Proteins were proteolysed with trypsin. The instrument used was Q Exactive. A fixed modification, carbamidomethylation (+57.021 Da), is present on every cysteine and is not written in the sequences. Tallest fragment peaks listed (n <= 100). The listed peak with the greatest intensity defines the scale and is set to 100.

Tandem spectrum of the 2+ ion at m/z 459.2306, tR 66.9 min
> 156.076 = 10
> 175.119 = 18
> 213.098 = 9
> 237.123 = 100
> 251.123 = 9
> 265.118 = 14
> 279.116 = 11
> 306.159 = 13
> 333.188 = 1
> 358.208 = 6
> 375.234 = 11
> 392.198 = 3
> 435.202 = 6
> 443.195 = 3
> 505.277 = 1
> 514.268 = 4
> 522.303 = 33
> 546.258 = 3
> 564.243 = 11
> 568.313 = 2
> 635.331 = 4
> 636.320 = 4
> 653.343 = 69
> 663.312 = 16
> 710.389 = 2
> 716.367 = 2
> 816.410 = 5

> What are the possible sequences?
TYMFLSR
Conf.: 99%

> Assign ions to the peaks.
175.119 is y1; 237.123 is a2; 251.123 is int. MF-CO; 265.118 is b2; 279.116 is int. MF; 358.208 is y3-NH3; 375.234 is y3; 392.198 is int. MFL; 505.277 is y4-NH3; 522.303 is y4; 635.331 is y5-H2O; 636.320 is y5-NH3; 653.343 is y5; 816.410 is y6

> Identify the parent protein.
Complement C3 (LOC106595495, A0A1S3QRL5), residues 498 to 504 (not unique: other genes encoding it, 3).